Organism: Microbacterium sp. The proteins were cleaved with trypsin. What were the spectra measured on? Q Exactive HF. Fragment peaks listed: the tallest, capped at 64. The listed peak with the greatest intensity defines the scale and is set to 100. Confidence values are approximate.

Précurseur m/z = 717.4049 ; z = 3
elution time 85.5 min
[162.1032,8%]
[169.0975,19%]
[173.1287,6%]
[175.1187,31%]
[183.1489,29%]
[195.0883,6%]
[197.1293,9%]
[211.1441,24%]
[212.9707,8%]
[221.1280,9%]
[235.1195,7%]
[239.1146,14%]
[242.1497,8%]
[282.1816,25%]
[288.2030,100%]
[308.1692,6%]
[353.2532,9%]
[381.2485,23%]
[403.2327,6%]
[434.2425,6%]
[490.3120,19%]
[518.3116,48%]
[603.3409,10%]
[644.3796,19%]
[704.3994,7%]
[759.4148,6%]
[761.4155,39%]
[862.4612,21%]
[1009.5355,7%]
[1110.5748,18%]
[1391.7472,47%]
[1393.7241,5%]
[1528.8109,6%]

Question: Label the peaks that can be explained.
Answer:
  175.1187 y1 +R
  288.2030 y2 +L
  403.2327 y3 +D
  603.3409 y5 +SI
  704.3994 y6 +T
  761.4155 y7 +G
  862.4612 y8 +T
  1009.5355 y9 +F
  1110.5748 y10 +T
  1391.7472 y13 +PAI
  1528.8109 y14 +H
  242.1497 b3 +GAI
  169.0975 internal PA
  183.1489 internal IP-CO
  211.1441 internal IP
  235.1195 internal HP
  282.1816 internal AIP
  308.1692 internal AVH
  381.2485 internal PLAV
  518.3116 internal PLAVH

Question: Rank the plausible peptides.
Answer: GAIPLAVHPAITFTGTSIDLR 99%

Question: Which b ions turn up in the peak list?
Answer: b3.